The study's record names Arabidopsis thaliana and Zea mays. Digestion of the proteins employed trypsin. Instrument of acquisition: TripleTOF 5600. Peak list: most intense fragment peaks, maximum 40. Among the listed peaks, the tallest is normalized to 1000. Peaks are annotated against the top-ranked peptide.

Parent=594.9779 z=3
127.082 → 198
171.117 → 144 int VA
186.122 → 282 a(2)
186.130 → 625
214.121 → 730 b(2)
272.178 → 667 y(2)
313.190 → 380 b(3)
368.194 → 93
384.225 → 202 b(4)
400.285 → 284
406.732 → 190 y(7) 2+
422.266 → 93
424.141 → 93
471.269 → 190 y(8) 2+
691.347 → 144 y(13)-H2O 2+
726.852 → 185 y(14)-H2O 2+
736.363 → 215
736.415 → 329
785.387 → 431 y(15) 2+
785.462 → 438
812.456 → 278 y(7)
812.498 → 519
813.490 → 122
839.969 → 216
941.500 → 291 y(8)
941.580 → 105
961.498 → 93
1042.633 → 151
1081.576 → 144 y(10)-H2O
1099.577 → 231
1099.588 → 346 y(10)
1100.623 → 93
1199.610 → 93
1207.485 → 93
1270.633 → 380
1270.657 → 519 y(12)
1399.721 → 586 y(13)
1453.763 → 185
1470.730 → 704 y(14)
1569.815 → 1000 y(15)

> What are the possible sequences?
NVVAEGNGTEGNQLKPR
ID confidence: secure

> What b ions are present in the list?
b2, b3 and b4.

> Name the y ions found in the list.
y2, y7, y8, y10, y12, y13, y14 and y15.

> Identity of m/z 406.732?
The signal at m/z 406.732 is annotated y(7) 2+: the last 7 residues (GNQLKPR), charge 2+.